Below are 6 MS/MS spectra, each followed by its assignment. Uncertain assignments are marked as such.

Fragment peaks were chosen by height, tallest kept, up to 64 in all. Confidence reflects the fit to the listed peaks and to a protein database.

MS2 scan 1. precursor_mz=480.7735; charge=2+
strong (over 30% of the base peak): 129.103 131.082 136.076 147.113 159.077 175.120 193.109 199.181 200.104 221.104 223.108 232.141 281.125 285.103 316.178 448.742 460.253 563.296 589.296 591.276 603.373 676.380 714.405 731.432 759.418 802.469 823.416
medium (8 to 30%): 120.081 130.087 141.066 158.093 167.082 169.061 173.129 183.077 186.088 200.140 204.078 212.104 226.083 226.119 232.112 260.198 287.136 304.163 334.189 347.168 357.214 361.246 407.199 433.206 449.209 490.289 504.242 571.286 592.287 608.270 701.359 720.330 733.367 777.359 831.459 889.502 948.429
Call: QTQLETLK - 99%
Cleavages seen: 6 of 7
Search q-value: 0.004
Fragment assignments: 129.10 y(1)-H2O | 130.09 y(1)-NH3 | 147.11 y(1) | 212.10 b(2)-H2O | 260.20 y(2) | 357.21 y(6)-H2O²⁺ | 361.25 y(3) | 490.29 y(4) | 603.37 y(5) | 714.41 y(6)-NH3 | 731.43 y(6)

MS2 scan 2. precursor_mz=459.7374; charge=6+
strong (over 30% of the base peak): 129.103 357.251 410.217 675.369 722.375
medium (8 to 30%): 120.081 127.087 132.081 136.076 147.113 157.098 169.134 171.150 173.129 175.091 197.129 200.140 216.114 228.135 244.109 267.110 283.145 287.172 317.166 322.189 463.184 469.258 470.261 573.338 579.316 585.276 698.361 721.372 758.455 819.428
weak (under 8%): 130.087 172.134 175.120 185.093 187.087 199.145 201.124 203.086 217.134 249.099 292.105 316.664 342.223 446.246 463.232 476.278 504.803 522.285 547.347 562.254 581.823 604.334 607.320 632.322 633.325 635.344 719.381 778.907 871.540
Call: GVAM(ox)NPVEHPFGGGNHQHIGKPSTIR - 35%
Fragment assignments: 120.08 immonium F | 129.10 a(2) | 157.10 b(2) | 175.12 y(1) | 200.14 a(3) | 228.14 b(3) | 287.17 y(5)²⁺ | 504.80 y(9)²⁺ | 573.34 y(5) | 758.46 y(7) | 871.54 y(8)

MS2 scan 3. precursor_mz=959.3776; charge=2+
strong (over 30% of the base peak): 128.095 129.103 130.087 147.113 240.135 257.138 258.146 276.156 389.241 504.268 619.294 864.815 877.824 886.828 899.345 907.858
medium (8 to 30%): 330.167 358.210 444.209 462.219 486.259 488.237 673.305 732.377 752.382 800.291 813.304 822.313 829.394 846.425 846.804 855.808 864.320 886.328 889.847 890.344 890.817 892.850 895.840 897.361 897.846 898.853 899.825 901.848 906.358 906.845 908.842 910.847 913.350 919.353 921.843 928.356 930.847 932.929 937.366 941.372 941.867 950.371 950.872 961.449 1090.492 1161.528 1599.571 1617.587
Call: KETESEAEDNLDDLEK plus an iron(III) ion in place of three protons (+52.911 Da), site not determined - 90%
Fragment assignments: 129.10 y(1)-H2O | 130.09 y(1)-NH3 | 147.11 y(1) | 240.14 b(2)-H2O | 258.15 b(2) | 276.16 y(2) | 389.24 y(3) | 486.26 y(4)-H2O | 488.24 b(4) | 504.27 y(4) | 619.29 y(5) | 732.38 y(6) | 829.39 y(7)-NH3 | 846.43 y(7) | 886.33 b(15)²⁺ | 886.83 b(15)²⁺ M+1 | 950.37 parent-H2O²⁺ | 950.87 parent-NH3²⁺ | 961.45 y(8) | 1090.49 y(9) | 1161.53 y(10)

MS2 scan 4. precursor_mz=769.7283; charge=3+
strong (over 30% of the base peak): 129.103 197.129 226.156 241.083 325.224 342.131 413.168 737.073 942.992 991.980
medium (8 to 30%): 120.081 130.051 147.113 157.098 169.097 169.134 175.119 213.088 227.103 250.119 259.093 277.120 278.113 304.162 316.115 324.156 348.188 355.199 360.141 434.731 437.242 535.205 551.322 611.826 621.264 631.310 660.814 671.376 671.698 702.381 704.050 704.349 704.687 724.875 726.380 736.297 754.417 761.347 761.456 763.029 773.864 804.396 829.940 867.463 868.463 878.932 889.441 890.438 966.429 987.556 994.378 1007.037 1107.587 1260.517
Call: VPKPEPIPEPKEPS(ph)PEKNSK - 98%
Cleavages seen: 9 of 19
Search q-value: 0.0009
Fragment assignments: 129.10 y(1)-H2O | 147.11 y(1) | 169.13 a(2) | 197.13 b(2) | 226.16 int. PK | 227.10 int. PE | 324.16 int. PEP | 325.22 b(3) | 348.19 y(3) | 355.20 int. KPE | 434.73 y(8)-H3PO4²⁺ | 437.24 int. PEPI | 551.32 b(5) | 611.83 y(11)-H3PO4²⁺ | 660.81 y(11)²⁺ | 671.38 b(12)²⁺ | 702.38 y(6) | 724.88 y(13)-H3PO4²⁺ | 737.07 parent-H3PO4³⁺ | 754.42 b(14)-H3PO4²⁺ | 761.46 b(7) | 773.86 y(13)²⁺ | 829.94 y(15)-H3PO4²⁺ | 867.46 b(16)-H3PO4²⁺ | 868.46 y(8)-H3PO4 | 878.93 y(15)²⁺ | 942.99 y(17)-H3PO4²⁺ | 966.43 y(8) | 987.56 b(9) | 991.98 y(17)²⁺ | 1007.04 y(18)-H3PO4²⁺

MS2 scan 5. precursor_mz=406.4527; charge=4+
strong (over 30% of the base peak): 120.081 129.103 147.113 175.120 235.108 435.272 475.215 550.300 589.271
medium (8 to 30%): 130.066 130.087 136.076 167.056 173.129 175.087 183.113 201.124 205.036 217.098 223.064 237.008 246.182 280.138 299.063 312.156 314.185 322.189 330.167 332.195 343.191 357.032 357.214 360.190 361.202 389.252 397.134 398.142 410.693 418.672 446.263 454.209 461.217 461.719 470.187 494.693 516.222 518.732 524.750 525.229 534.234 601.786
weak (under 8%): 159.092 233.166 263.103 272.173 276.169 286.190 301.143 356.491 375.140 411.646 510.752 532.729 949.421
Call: LSELLPEEVEAEVK with a calcium ion in place of two protons (+37.947 Da) (unlocalised) - 90%
Fragment assignments: 129.10 y(1)-H2O | 130.09 y(1)-NH3 | 147.11 y(1) | 173.13 a(2) | 183.11 b(2)-H2O | 201.12 b(2) | 246.18 y(2) | 312.16 b(3)-H2O | 330.17 b(3) | 357.21 y(3)-H2O | 446.26 y(4) | 525.23 y(9)-H2O²⁺ | 534.23 y(9)²⁺ | 949.42 b(8)

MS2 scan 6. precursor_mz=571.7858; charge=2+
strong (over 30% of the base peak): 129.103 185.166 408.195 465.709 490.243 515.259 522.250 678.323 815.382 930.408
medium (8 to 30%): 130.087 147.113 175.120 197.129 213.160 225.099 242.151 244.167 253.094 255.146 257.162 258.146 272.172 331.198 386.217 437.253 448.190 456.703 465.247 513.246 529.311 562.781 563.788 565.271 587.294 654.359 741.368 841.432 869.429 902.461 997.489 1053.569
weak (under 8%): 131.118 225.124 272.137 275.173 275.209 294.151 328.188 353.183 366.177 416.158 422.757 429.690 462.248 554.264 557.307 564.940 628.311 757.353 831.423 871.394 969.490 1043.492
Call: no confident match

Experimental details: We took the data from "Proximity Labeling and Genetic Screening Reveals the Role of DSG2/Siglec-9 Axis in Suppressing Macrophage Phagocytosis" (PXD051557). Source species: Homo sapiens. Experimental condition: strain: A375 melanoma cell line; material: cells; extract: streptavidin enrichment of biotinylated proteins. Proteins were proteolysed with trypsin. Measured on Q Exactive (HCD).